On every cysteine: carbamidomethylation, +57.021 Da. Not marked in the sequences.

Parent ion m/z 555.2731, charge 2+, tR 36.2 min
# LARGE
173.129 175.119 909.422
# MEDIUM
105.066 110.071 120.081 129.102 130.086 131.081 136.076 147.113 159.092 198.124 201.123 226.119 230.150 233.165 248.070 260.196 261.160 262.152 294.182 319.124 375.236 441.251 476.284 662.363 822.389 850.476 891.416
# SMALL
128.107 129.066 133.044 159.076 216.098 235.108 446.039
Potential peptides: {"SISCWTLSR": 0.99}
Modifications: only the fixed ones | Mass error: -1.7 ppm | Share of listed intensity explained: 59% | Backbone bonds with an ion: 7 of 8 | Stretches of unproven order: S1-I2
Assigned peaks: 173.13 a2; 909.42 y7; 175.12 y1; 662.36 y5; 201.12 b2; 476.28 y4; 248.07 internal-SC; 159.09 imm W; 822.39 y6; 375.24 y3; 891.42 y7-18; 262.15 y2; 133.04 imm C(cam)

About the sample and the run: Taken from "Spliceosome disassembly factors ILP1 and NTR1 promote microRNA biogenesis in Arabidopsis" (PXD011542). Sample from Arabidopsis thaliana. The sample: material: flowers; genotype: ILP1-GFP transgenic; treatment: pull-down with ILP1-GFP bait; extract: GFP-Trap immunoprecipitate. Proteolysis: trypsin. Peptides were fragmented with HCD and the spectra were recorded on LTQ Orbitrap Elite.